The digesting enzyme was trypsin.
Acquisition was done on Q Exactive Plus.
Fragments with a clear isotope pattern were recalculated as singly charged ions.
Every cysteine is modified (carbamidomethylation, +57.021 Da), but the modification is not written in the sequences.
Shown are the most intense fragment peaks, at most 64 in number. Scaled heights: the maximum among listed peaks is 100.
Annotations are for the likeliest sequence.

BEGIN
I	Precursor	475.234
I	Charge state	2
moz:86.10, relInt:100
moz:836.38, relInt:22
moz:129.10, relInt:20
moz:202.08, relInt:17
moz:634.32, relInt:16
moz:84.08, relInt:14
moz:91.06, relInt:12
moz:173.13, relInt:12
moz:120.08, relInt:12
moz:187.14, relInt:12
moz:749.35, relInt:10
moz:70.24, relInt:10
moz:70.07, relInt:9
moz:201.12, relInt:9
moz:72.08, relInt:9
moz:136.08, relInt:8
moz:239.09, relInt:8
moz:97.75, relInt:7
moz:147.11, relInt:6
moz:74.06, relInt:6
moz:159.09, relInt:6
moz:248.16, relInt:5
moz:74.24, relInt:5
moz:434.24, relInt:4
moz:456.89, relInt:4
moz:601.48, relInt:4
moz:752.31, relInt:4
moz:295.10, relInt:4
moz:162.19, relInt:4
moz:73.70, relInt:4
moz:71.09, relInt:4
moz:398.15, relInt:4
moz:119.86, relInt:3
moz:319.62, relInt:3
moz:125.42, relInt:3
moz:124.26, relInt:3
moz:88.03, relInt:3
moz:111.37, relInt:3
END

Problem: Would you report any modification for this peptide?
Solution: The answer is no.

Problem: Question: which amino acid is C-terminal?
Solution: Lysine [K].

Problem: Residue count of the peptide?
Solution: 8 residues in total.

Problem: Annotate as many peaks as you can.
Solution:
74.06 imm(T)
84.08 imm(K-NH3)
86.10 imm(L/I)
129.10 y1-H2O
147.11 y1
159.09 imm(W)
173.13 a2
201.12 b2
248.16 y2
434.24 y3
634.32 y5
749.35 y6
836.38 y7

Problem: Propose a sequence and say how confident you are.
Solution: LSDEAWTK
ID confidence: secure, 99%
Competing matches: -

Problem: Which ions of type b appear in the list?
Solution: b2.